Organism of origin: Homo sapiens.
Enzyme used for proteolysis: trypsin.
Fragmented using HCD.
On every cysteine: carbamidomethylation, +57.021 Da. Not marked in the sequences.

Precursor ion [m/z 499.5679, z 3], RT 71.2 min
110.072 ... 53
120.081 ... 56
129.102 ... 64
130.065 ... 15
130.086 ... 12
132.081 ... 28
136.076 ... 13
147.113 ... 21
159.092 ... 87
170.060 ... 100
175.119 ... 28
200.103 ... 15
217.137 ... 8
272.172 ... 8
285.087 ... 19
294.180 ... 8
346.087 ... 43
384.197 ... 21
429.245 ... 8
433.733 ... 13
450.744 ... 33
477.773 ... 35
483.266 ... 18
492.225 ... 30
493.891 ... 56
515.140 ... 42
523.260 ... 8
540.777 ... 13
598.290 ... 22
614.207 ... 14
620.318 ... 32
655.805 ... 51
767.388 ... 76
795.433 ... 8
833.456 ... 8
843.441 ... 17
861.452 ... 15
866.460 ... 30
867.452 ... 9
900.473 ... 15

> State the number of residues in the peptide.
It has 12 residues.

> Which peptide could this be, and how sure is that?
WDDDVVFKNCAK (very high, 99%)

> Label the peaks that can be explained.
imm W: 159.092
y6: 767.388
y1-H2O: 129.102
parent-NH3+++: 493.891
imm F: 120.081
y11++: 655.805
internal DDD: 346.087
y5: 620.318
y4: 492.225
y7: 866.460
y10++: 598.290
y6++: 384.197
y1: 147.113
y8++: 483.266
y7++: 433.733
y9++: 540.777
y1-NH3: 130.086

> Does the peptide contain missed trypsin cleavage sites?
Missed cleavage count: 1; located after K8.

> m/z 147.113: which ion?
At m/z 147.113: y1, corresponding to the last residue (K), charge 1+.

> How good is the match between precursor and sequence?
theoretical_mz=499.5661; error=+3.5 ppm.

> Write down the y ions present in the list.
y1, y4, y5, y6, y7, y8, y9, y10 and y11.